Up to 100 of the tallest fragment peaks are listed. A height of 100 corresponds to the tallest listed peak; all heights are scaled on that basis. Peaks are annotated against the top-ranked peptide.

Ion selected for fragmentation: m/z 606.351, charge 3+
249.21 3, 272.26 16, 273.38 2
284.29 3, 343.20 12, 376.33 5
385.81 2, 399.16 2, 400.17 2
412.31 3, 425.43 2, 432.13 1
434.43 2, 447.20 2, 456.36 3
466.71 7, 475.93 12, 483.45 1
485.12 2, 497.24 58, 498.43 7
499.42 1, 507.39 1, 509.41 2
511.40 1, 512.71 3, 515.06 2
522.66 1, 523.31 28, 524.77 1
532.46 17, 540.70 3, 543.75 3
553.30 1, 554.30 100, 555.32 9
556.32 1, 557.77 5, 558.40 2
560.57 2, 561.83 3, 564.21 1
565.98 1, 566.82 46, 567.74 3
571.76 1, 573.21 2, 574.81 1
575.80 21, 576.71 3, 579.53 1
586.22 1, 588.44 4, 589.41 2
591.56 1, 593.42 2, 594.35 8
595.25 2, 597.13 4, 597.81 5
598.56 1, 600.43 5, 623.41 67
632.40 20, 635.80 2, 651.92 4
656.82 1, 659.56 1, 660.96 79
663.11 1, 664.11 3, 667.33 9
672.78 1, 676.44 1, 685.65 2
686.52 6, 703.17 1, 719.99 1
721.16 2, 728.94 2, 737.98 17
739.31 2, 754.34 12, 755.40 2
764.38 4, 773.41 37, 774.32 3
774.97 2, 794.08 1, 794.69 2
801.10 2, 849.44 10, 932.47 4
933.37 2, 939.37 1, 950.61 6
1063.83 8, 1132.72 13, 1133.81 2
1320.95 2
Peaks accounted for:
mz,ion
272.26,y2 +PR
343.20,y3 +A
400.17,y4 +G
497.24,y5 +P
249.21,y5^2
554.30,y6 +G
667.33,y7 +L
754.34,y8 +S
434.43,y9^2 +L
686.52,b4
849.44,b5 +Y
950.61,b6 +T
1063.83,b7 +L
532.46,b7^2
575.80,b8^2 +S
632.40,b9^2 +L
660.96,b10^2 +G
737.98,b12^2 +PG
773.41,b13^2 +A
932.47,b6-H2O
523.31,b7-H2O^2
1132.72,b8-H2O
651.92,b10-H2O^2
728.94,b12-H2O^2
764.38,b13-H2O^2
475.93,y10-H2O^2 or b6^2
600.43,p-H2O^3
498.43,y5 isotope
755.40,y8 isotope
933.37,b6-H2O isotope
1133.81,b8-H2O isotope
Peptide: [TMT6plex]-TLELYTLSLGPGAPR
Est. probability: 99%
Formula: C80[13C]4H138N19[15N]O24; Bonds covered: 10 of 14; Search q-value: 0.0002; Protein: Uncharacterized protein (PAPYR_3197, A0ABQ8USQ7); Measured neutral mass: 1816.031 Da; Residues the ladder does not order: T1-L4, P14-R15

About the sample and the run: The sample derives from Paratrimastix pyriformis. Recorded for this sample: material: cells; tmt channels: differential centrifugation subcellular fractions (LOPIT). The proteins were cleaved with trypsin. Spectra were acquired by CID fragmentation; the instrument was Orbitrap Fusion. Fragment tolerance: 0.5 m/z.